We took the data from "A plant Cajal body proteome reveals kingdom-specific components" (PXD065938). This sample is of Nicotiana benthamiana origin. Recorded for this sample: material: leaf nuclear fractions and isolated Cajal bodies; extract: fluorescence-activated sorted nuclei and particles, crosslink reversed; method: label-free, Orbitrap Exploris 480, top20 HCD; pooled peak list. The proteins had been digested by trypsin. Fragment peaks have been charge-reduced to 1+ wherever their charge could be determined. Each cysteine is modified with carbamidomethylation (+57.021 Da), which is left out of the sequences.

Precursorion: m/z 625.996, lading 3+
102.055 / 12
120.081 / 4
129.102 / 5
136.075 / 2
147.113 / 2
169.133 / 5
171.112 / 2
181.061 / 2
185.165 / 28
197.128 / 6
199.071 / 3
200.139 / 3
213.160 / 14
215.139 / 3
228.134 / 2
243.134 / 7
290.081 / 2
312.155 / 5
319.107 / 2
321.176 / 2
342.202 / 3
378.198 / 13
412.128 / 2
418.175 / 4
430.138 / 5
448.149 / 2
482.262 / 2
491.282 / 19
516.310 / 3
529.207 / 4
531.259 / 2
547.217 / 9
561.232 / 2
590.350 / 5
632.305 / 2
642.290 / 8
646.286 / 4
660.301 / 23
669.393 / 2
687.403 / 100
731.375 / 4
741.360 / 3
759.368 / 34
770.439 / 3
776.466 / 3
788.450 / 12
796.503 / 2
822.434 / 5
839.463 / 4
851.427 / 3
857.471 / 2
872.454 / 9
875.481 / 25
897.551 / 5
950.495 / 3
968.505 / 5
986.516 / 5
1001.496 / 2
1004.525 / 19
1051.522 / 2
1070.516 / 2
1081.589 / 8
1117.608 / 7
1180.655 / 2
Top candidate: VIECSAVIESTPVIGSSK, secure
Modified residues: only the fixed ones; Molecular formula: C80H138N20O29S; Calculated monoisotopic mass: 1874.9659 Da; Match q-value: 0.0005; Stretches of unproven order: V1-I2, C4-A6
Peak assignments: 147.113: y1; 321.176: y3; 378.198: y4; 491.282: y5; 590.350: y6; 687.403: y7; 788.450: y8; 875.481: y9; 1004.525: y10; 1117.608: y11; 213.160: b2; 342.202: b3; 660.301: b6; 759.368: b7; 872.454: b8; 1001.496: b9; 129.102: y1-H2O; 669.393: y7-H2O; 770.439: y8-H2O; 857.471: y9-H2O; 986.516: y10-H2O; 642.290: b6-H2O; 741.360: b7-H2O; 1070.516: b10-H2O; 185.165: a2; 632.305: a6; 731.375: a7; 169.133: int(PV-CO); 171.112: int(AV); 197.128: int(PV); 215.139: int(IE-CO); 243.134: int(IE); 290.081: int(EC); 319.107: int(CSA); 418.175: int(CSAV); 448.149: int(ECSA); 102.055: immonium E